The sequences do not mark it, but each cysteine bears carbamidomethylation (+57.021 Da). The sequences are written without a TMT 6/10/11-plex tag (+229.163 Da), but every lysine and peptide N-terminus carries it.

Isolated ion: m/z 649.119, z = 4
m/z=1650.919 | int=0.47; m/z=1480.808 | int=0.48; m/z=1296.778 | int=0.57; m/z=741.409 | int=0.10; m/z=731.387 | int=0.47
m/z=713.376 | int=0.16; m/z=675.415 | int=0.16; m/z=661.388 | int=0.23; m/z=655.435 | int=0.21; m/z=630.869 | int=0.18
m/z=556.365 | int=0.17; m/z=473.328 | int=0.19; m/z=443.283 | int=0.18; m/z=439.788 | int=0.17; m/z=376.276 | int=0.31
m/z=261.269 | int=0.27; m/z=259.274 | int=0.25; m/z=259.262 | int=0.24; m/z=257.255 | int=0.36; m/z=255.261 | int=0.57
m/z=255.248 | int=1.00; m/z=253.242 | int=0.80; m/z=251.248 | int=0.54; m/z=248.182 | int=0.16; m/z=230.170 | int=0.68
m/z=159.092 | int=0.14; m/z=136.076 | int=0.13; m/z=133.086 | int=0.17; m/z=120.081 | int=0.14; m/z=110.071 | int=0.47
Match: VNNSSLVGIGYTQTLRPGMK [probable]
PTMs: only the fixed ones | Chemical formula: C108[13C]8H195N29[15N]2O33S | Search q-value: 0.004 | Protein: Non-selective voltage-gated ion channel VDAC2 (A0A3Q2G6M1) | Species: Cyprinodon variegatus | Neutral mass: 2592.447 Da | Residues whose order the peaks leave open: V1-N2, N3-S5, L6-V7, G8-I9, G10-Y11, T12-R16, P17-M19
Peak annotations: 376.276: y1, 661.388: y4, 630.869: y9^2, 1480.808: y11, 1650.919: y13, 443.283: b2, 731.387: b5, 713.376: b5-H2O, 136.076: Imm-Y, 230.170: intact tag

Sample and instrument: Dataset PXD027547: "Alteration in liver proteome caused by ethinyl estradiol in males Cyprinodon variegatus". The sample under study is from Cyprinodon variegatus. Cleaved with trypsin. Instrument of acquisition: LTQ Orbitrap Elite.